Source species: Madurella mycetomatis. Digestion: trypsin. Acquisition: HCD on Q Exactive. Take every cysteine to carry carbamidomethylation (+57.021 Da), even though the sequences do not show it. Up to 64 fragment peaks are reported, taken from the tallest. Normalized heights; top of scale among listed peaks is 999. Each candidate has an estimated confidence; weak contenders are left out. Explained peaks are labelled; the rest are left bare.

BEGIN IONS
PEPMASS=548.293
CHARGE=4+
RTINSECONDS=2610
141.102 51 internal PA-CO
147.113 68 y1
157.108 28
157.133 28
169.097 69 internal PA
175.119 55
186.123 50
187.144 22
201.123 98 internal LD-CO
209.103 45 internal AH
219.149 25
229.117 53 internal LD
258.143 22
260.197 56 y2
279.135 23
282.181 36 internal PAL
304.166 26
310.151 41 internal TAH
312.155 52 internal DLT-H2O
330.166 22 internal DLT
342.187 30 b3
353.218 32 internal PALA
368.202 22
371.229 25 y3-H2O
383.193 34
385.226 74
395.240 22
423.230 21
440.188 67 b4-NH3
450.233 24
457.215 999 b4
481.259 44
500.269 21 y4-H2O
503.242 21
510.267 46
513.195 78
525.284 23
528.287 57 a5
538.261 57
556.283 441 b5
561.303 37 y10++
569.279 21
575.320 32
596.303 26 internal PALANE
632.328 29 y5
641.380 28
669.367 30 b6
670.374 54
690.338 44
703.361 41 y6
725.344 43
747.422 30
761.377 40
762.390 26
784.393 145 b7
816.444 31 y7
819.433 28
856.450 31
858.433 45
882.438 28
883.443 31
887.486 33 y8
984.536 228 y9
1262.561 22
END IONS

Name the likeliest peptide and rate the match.
RQGDVLDLTAHPALANEELK
Posterior probability: 0.99
Looks chimeric with: KEELVALPADATLDR (3+), giving y1 at 175.12 | b2 at 258.14 | b6 at 670.37 | y6 at 690.34 | y7 at 761.38 | y8 at 858.43